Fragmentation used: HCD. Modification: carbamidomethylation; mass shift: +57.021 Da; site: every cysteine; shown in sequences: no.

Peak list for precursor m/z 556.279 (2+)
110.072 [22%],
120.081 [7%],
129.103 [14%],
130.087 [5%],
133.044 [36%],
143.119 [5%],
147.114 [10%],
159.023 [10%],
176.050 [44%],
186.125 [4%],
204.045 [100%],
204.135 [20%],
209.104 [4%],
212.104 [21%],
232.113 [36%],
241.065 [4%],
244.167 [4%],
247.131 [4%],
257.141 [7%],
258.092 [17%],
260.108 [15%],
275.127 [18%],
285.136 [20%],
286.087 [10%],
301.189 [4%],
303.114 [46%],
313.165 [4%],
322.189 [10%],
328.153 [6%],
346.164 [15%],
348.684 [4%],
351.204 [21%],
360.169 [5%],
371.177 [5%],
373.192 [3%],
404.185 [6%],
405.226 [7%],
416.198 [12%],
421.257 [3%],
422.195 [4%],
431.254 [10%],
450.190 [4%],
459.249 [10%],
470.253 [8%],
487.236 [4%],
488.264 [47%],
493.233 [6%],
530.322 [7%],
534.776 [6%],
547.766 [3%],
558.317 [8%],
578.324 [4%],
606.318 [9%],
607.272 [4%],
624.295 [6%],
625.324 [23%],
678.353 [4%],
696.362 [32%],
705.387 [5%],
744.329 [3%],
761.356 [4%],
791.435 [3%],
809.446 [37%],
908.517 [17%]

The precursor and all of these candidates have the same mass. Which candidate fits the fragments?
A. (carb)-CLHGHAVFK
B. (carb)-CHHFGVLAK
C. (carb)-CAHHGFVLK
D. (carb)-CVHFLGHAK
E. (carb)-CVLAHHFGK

Option E: (carb)-CVLAHHFGK.

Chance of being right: 99%
Peak assignments:
y1	147.11
y2	204.14
y3	351.20
y4	488.26
y5	625.32
y5++	313.17
y6	696.36
y6++	348.68
y7	809.45
y7++	405.23
y8	908.52
b1	204.05
b2	303.11
b3	416.20
b4	487.24
b5	624.30
b6	761.36
y1-H2O	129.10
y1-NH3	130.09
y2-H2O	186.13
y4-H2O	470.25
a1	176.05
precursor-NH3++	547.77
internal AH	209.10
internal HH-CO	247.13
internal HF-CO	257.14
internal HH	275.13
internal HF	285.14
internal LAH	322.19
internal AHH	346.16
internal VLAH	421.26
internal HHF	422.20
internal LAHH	459.25
internal AHHF	493.23
immonium H	110.07
immonium F	120.08
immonium C(cam)	133.04